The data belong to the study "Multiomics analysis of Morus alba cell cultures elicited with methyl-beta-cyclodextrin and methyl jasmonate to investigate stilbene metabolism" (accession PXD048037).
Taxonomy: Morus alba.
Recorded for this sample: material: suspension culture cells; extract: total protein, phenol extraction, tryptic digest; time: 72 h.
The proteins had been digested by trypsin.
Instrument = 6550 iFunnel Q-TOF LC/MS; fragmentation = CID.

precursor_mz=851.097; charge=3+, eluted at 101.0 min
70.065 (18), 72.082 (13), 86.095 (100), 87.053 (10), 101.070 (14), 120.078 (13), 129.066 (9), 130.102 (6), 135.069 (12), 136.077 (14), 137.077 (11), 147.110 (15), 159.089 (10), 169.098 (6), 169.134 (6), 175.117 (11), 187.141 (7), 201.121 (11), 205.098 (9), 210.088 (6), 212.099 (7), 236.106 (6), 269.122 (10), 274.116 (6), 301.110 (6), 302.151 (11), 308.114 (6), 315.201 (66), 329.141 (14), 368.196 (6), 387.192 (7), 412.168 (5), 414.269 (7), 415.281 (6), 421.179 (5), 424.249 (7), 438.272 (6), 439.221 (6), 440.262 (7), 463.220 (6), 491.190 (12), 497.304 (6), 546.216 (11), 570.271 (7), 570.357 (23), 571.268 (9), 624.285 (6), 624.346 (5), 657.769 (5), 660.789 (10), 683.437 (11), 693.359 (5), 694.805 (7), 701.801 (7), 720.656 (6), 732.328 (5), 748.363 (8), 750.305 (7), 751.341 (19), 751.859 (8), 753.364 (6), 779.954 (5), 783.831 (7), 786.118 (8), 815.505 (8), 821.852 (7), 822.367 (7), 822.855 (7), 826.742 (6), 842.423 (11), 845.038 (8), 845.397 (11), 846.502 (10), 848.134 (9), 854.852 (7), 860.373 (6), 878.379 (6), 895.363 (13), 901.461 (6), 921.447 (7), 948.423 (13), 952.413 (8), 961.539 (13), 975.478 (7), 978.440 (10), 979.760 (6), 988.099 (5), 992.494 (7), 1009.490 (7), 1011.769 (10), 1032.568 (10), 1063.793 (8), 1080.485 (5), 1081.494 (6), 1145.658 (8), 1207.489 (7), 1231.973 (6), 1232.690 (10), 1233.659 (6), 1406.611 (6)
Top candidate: WSFDDVQVNDISLADYIGVVPAK
Posterior probability: 99%
PTMs: none; Calculated mass: 2550.2642 Da; Matched intensity: 41%; Backbone bonds with an ion: 14 of 22; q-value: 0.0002; Protein: 40S ribosomal protein S5 (L484_012437, W9RQK6); Residues the ladder does not order: W1-S2, D4-V6, V8-I11, G18-V19, P21-A22
Ions assigned:
y1: 147.110
y3: 315.201
y4: 414.269
y6: 570.357
y7: 683.437
y8: 846.502
y9: 961.539
y10: 1032.568
y11: 1145.658
y12: 1232.690
b2: 274.116
b3: 421.179
b6: 750.305
b7: 878.379
b12: 1406.611
y2-NH3: 201.121
b7-H2O: 860.373
internal LADY: 463.220
imm(P): 70.065
imm(V): 72.082
imm(L/I): 86.095
imm(Q): 101.070
imm(F): 120.078
imm(Y): 136.077
imm(W): 159.089